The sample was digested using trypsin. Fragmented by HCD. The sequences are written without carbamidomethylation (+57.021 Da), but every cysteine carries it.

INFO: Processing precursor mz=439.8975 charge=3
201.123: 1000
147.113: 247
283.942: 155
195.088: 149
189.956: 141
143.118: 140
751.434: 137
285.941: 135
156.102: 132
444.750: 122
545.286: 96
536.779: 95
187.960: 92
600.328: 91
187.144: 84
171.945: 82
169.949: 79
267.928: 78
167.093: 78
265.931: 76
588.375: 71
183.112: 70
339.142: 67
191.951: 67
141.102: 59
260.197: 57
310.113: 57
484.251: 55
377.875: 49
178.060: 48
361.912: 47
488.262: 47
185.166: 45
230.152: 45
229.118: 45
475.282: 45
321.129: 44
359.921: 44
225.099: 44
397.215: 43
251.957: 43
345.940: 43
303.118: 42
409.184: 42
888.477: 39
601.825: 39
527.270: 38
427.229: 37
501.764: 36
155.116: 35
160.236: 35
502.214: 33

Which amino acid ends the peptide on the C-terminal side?
K, that is, lysine.

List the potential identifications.
DINSHYINTIK [0.99]

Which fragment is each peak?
{"y1+": 147.113, "a2+": 201.123, "internal SH": 225.099, "b2+": 229.118, "y2+": 260.197, "internal NSH-H2O": 321.129, "internal NSH": 339.142, "y7++": 444.750, "y4+": 475.282, "y8++": 488.262, "y9-NH3++": 536.779, "y9++": 545.286, "y5+": 588.375, "y10++": 601.825, "y6+": 751.434, "y7+": 888.477}

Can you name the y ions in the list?
y1, y2, y4, y5, y6, y7, y8, y9 and y10.

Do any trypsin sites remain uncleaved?
No, none.

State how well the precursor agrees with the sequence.
The expected m/z is 439.8981, making the error -1.4 ppm.